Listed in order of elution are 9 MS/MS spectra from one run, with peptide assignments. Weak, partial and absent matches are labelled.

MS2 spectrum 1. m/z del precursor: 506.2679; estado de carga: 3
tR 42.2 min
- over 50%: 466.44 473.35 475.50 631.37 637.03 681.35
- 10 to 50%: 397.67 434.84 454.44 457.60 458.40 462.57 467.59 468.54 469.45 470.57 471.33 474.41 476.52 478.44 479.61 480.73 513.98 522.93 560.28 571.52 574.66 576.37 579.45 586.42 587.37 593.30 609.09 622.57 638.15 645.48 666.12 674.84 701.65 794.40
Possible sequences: {"FREPTNE[+57.0215]INALR": 0.15, "FRE[+57.0215]PTNEINALR": 0.10, "[+57.0215]-FREPTNEINALR": 0.05}
Positional isomers that this scan does not fully resolve.
Precursor neutral mass: 1515.782 Da
Assignments under the best match: y_4 = 473.35, y_5 = 586.42, b_5 = 631.37, b_7^2+ = 466.44, b_8^2+ = 522.93, y_11^3+ or b_7-H2O^2+ = 457.60, y_5 13C = 587.37

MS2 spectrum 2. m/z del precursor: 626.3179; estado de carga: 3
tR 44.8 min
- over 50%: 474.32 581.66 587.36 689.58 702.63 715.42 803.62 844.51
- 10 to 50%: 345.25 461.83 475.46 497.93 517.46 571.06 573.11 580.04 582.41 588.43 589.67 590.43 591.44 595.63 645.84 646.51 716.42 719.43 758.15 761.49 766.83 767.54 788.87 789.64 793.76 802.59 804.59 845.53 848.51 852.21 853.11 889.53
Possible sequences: {"[+57.0215]-LKGAYEEGQEQLEAVR": 0.50, "LK[+57.0215]GAYEEGQEQLEAVR": 0.10, "LKGAYE[+57.0215]EGQEQLEAVR": 0.10}
Positional isomers that this scan does not fully resolve.
Precursor neutral mass: 1875.932 Da
Assignments under the best match: y_3 = 345.25, y_4 = 474.32, y_5 = 587.36, y_6 = 715.42, y_7 = 844.51, y_10^2+ = 580.04, y_13^2+ = 761.49, b_5 = 590.43, b_6 = 719.43, b_7 = 848.51, b_9^2+ = 517.46, b_11^2+ = 645.84, b_12^2+ = 702.63, b_13^2+ = 766.83, b_14^2+ = 802.59, b_15^2+ = 852.21, y_10-H2O^2+ = 571.06, b_13-H2O^2+ = 758.15, y_4 13C = 475.46, y_5 13C = 588.43, b_5 13C = 591.44, y_6 13C = 716.42, y_7 13C = 845.53

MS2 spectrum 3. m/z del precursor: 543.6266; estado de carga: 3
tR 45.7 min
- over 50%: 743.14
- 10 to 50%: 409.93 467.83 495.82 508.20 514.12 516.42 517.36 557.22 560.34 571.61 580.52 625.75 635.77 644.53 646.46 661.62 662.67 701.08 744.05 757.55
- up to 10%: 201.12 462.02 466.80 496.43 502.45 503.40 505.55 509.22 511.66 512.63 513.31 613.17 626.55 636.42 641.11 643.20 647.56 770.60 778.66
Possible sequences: {"DLLQQVNPPKYE[+57.0215]K": 0.65}
Precursor neutral mass: 1627.858 Da
Assignments: y_3 = 496.43, y_6^2+ = 409.93, y_7^2+ = 466.80, y_8^2+ = 516.42, y_9^2+ = 580.52, y_10^2+ = 644.53, y_11^2+ = 701.08, y_11^3+ = 467.83, y_12^2+ = 757.55, y_12^3+ = 505.55, b_9^2+ = 503.40, a_2 = 201.12

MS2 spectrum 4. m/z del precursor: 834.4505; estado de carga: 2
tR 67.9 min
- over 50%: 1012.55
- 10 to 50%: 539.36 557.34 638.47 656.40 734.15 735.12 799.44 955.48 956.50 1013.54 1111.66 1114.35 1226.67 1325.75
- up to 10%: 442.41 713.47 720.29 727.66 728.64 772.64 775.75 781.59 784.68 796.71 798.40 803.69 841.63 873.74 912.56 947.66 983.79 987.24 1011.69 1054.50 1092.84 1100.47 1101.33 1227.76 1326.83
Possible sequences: {"TGAIVDVPVGD[+57.0215]ELLGR": 0.20, "TGAIVDVPVGDE[+57.0215]LLGR": 0.20}
Positional isomers that this scan does not fully resolve.
Precursor neutral mass: 1666.886 Da
Assignments under the best match: y_9 = 1012.55, y_10 = 1111.66, y_11 = 1226.67, y_12 = 1325.75, b_5 = 442.41, b_6 = 557.34, b_7 = 656.40, y_7-H2O = 798.40, y_7-NH3 = 799.44, b_6-H2O = 539.36, b_7-H2O = 638.47, y_9 13C = 1013.54, y_11 13C = 1227.76, y_12 13C = 1326.83

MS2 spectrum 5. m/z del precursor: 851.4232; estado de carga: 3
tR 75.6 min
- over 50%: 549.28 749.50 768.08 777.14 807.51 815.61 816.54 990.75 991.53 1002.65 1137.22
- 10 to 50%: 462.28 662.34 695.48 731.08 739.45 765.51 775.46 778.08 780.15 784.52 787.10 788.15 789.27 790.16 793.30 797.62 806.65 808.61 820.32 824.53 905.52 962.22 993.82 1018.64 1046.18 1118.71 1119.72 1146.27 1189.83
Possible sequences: unassigned
Precursor neutral mass: 2551.248 Da

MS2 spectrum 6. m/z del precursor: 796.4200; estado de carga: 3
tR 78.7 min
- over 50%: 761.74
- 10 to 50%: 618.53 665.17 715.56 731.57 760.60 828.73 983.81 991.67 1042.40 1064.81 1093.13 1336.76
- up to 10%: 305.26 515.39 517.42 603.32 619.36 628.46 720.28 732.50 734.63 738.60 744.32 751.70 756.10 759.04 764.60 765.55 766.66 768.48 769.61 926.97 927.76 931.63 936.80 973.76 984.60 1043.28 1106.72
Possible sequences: {"[+57.0215]-IQTVENELDQTQEALTLVTGK": 0.15, "IQTVE[+57.0215]NELDQTQEALTLVTGK": 0.15, "IQTVENE[+57.0215]LDQTQEALTLVTGK": 0.05}
Positional isomers that this scan does not fully resolve.
Precursor neutral mass: 2386.238 Da
Assignments under the best match: y_3 = 305.26, y_5 = 517.42, y_6 = 618.53, y_7 = 731.57, y_9 = 931.63, y_14^2+ = 759.04, b_5 = 628.46, b_11^2+ = 665.17, b_18^2+ = 1042.40, b_16-H2O^2+ = 926.97, b_17-H2O^2+ = 983.81, y_6 13C = 619.36, y_7 13C = 732.50

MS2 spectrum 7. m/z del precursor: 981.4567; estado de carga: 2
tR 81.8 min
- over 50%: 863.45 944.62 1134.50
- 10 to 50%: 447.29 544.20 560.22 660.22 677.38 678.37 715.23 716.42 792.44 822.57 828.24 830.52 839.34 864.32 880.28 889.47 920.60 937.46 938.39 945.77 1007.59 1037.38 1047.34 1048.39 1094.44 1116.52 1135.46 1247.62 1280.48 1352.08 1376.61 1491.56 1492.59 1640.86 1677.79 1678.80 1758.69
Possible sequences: {"[+57.0215]-NLWDEISAIADDDKDGK": 0.70}
Precursor neutral mass: 1960.899 Da
Assignments: y_4 = 447.29, y_6 = 677.38, y_7 = 792.44, y_8 = 863.45, y_10 = 1047.34, y_11 = 1134.50, y_12 = 1247.62, y_13 = 1376.61, y_14 = 1491.56, y_15 = 1677.79, y_15^2+ = 839.34, b_5 = 715.23, b_6 = 828.24, b_14^2+ = 822.57, b_15 = 1758.69, y_5-H2O = 544.20, y_6-NH3 = 660.22, y_11-H2O = 1116.52, y_15-H2O^2+ = 830.52, y_6 13C = 678.37, b_5 13C = 716.42, y_8 13C = 864.32, y_10 13C = 1048.39, y_11 13C = 1135.46, y_14 13C = 1492.59, y_15 13C = 1678.80

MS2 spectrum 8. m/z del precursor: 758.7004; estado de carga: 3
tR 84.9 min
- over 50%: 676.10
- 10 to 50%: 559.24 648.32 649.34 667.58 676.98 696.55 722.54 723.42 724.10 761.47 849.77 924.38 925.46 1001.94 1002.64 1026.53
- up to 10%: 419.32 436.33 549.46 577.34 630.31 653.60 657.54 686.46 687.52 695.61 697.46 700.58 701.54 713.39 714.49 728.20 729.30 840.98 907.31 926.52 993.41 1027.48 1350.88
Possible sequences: {"[+57.0215]-DVM[+15.9949]SAALYPQVTNDFLNFR": 0.65, "D[+57.0215]VM[+15.9949]SAALYPQVTNDFLNFR": 0.05}
Positional isomers that this scan does not fully resolve.
Precursor neutral mass: 2273.079 Da
Assignments under the best match: y_3 = 436.33, y_4 = 549.46, y_5 = 696.55, y_8 = 1026.53, y_11 = 1350.88, y_11^2+ = 676.10, y_14^2+ = 849.77, y_17^2+ = 1001.94, b_5 = 577.34, b_6 = 648.32, b_7 = 761.47, b_8 = 924.38, b_5-H2O = 559.24, b_6-H2O = 630.31, b_6 13C = 649.34, y_8 13C = 1027.48

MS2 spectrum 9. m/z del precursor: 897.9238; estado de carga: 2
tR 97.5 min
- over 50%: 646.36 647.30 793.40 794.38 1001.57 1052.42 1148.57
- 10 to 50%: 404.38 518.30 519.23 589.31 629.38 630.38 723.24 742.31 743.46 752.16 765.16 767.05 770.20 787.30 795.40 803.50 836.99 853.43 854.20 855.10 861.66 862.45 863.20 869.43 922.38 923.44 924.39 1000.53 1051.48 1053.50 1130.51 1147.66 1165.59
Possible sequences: {"DALTDLLEEFGANDGGR picked at isotope +2": 0.98}
From protein: Purine-rich binding protein-alpha, isoform B (Pur-alpha, Q9V4D9)
Precursor neutral mass: 1793.833 Da (M+2 peak)
Residues whose order the peaks leave open: D1-L6, D14-R17
Assignments: y_4 = 404.38, y_5 = 518.30, y_6 = 589.31, y_7 = 646.36, y_8 = 793.40, y_9 = 922.38, y_10 = 1051.48, b_6 = 629.38, b_7 = 742.31, b_9 = 1000.53, b_10 = 1147.66, b_8-H2O = 853.43, y_8 13C = 794.38

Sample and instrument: The sample material stems from Drosophila melanogaster. Recorded for this sample: material: brain (adult neurons); genotype: elavGS-driven polyPR (90-100 repeats) with GSTAP tag; treatment: bait: polyPR; extract: tandem affinity purification (GSTAP). For digestion, trypsin was used. Mass spectrometer LTQ Orbitrap Velos, fragmentation CID. The fragment scans are low resolution (about ±0.5 m/z).